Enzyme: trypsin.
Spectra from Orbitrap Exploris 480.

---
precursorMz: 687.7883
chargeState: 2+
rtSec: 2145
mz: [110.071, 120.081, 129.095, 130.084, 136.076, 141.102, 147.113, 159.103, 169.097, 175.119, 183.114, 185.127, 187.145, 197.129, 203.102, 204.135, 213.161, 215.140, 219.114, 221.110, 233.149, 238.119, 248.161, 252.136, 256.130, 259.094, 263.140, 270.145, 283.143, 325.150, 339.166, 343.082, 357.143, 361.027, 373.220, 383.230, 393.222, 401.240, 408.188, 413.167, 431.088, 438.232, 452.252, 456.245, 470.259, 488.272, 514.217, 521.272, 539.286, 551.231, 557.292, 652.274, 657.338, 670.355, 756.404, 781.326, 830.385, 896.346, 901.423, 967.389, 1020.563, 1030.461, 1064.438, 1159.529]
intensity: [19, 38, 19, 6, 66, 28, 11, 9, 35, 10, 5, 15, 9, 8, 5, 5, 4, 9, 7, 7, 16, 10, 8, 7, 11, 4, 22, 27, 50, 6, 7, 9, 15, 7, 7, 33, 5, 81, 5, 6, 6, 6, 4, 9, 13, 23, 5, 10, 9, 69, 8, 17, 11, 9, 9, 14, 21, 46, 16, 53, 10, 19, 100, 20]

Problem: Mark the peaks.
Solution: 147.11: y1, 248.16: y2, 551.23: y5, 652.27: y6, 781.33: y7, 896.35: y8, 967.39: y9, 1064.44: y10, 408.19: b3, 130.08: y1-NH3, 283.14: a2, 141.10: PA-CO internal, 169.10: PA internal, 238.12: TPG-H2O internal, 256.13: TPG internal, 413.17: PADE internal, 514.22: PADET internal, 120.08: imm. F, 136.08: imm. Y

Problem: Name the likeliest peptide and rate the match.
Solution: FYPADETPGC[+45.9877]TK - firm

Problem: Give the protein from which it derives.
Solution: Peroxiredoxin Q, chloroplastic (PRXQ, Q9LU86), residues 102 to 113 (shared; other genes: 2).

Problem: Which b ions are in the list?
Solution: b3.

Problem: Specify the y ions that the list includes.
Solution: y1, y2, y5, y6, y7, y8, y9 and y10.